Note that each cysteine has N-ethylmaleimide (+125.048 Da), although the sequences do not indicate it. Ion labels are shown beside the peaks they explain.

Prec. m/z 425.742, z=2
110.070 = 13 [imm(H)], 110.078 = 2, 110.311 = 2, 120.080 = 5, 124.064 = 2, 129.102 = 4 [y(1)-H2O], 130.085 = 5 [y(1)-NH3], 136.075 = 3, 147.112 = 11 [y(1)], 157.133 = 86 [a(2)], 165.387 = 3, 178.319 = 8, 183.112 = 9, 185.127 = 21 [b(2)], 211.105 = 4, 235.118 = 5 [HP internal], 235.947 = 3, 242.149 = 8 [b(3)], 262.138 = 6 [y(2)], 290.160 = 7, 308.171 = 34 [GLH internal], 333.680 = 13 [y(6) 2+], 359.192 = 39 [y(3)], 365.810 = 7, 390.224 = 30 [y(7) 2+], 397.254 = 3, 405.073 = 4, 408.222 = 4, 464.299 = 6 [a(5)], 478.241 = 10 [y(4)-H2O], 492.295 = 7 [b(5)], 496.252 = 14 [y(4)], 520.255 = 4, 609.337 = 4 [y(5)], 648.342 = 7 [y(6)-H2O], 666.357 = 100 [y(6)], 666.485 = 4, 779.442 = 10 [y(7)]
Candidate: ALGLHPDK [0.99]
Modified residues: none
Chemical formula: C38H63N11O11
Intensity explained: 85%
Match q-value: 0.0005
Measured neutral mass: 849.469 Da
Order not fixed by the main ion series: none

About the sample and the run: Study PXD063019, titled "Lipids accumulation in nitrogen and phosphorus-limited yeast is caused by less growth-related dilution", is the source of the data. The study's record names Yarrowia lipolytica and Rhodotorula toruloides. Recorded for this sample: strain: IFO0880; material: cells; method: label-free data-dependent acquisition, Orbitrap Fusion Lumos. Enzyme: trypsin. Fragmentation was carried out by HCD.